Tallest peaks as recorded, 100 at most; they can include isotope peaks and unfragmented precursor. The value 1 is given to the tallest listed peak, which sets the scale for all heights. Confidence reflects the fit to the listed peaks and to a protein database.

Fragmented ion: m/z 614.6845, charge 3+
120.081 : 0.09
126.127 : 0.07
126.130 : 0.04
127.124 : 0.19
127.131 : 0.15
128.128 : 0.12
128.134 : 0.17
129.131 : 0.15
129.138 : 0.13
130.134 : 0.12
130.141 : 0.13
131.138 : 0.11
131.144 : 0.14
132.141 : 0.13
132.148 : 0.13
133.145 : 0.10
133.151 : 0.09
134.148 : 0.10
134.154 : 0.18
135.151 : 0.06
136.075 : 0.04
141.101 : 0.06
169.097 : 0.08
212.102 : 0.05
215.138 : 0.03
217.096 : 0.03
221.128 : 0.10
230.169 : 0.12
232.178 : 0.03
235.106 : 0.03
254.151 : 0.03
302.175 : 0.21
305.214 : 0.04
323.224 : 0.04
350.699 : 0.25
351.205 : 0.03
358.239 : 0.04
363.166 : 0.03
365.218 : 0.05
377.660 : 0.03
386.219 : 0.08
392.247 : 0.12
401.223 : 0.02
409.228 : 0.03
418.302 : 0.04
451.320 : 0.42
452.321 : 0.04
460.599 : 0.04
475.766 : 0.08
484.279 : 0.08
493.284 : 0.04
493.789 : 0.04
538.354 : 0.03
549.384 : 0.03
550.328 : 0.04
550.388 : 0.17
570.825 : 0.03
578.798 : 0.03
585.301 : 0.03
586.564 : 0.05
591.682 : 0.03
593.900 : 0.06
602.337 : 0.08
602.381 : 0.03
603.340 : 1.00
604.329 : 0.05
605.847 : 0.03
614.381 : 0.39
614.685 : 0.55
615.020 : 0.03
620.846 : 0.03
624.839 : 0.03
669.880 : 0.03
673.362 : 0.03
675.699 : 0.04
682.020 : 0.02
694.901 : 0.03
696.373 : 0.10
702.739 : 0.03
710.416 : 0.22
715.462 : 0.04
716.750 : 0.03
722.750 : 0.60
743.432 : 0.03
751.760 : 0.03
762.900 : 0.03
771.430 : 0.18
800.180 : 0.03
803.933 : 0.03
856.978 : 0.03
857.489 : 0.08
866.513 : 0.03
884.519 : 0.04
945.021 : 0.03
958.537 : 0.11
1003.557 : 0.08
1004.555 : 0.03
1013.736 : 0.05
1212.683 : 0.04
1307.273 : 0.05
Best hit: [+304.2071]-SPNPALTFC[+57.0215]VK[+304.2071]
Confidence: secure, 99%
PTMs: a TMTpro tag on the N-terminus, carbamidomethylation on C9 and a TMTpro tag on K11 | Chemical formula: C71[13C]14H138N16[15N]4O22S | Calculated monoisotopic mass: 1841.0366 Da | Error: -2.7 ppm | Matched intensity: 57% | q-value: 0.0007 | Protein: Pleckstrin homology-like domain family B member 1 (PHLDB1, Q86UU1) | Residues: 1332-1342
Annotated peaks:
- 603.340: b3
- 614.685: precursor(3+)
- 451.320: y1
- 710.416: y3
- 127.124: tag reporter
- 771.430: b5
- 134.154: tag reporter
- 128.134: tag reporter
- 550.388: y2
- 129.131: tag reporter
- 127.131: tag reporter
- 131.144: tag reporter
- 130.141: tag reporter
- 132.141: tag reporter
- 129.138: tag reporter
- 132.148: tag reporter
- 130.134: tag reporter
- 392.247: b1
- 128.128: tag reporter
- 958.537: y5
- 131.138: tag reporter
- 133.145: tag reporter
- 134.148: tag reporter
- 120.081: imm F
- 133.151: tag reporter
- 857.489: y4
- 126.127: tag reporter
- 135.151: tag reporter
- 305.214: cleaved tag
- 126.130: tag reporter
- 884.519: b6
- 452.321: y1 isotope
- 866.513: b6-18
- 615.020: precursor(3+) isotope

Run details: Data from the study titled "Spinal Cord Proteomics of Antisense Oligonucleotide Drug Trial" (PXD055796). The sample was prepared from Homo sapiens. Sample details: run type: fraction series; material: spinal cord tissue; extract: high-pH reversed-phase peptide fraction; fraction: 23. Protease used: trypsin. Instrument: Orbitrap Astral (fragmentation by HCD).